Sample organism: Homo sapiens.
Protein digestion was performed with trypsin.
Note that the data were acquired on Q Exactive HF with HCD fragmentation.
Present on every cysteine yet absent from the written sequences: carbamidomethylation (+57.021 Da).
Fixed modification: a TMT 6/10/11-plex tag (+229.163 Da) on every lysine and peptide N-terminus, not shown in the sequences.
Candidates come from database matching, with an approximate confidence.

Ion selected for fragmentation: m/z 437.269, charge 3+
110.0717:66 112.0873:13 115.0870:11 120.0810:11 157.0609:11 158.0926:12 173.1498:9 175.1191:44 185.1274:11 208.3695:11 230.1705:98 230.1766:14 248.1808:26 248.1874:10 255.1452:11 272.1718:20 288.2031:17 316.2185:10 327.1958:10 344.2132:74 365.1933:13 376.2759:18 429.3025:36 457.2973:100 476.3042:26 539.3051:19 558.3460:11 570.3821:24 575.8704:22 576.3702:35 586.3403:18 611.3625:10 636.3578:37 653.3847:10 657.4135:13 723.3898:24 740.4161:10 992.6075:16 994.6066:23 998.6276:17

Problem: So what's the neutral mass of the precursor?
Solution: Take the m/z, subtract 1.00728, multiply what remains by 3, and you get 1308.785 Da.

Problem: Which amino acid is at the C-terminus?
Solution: Residue: arginine (R).

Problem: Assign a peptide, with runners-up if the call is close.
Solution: NLLSPQRPR, 99%

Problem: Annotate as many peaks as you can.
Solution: 112.0873 is immonium R-NH3, 158.0926 is y1-NH3, 175.1191 is y1, 230.1705 is whole tag, 255.1452 is y2-NH3, 272.1718 is y2, 316.2185 is a1, 327.1958 is y5++, 344.2132 is b1, 429.3025 is a2, 457.2973 is b2, 539.3051 is y4-NH3, 570.3821 is b3, 636.3578 is y5-NH3, 653.3847 is y5, 657.4135 is b4, 723.3898 is y6-NH3, 740.4161 is y6

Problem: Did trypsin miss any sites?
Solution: Zero.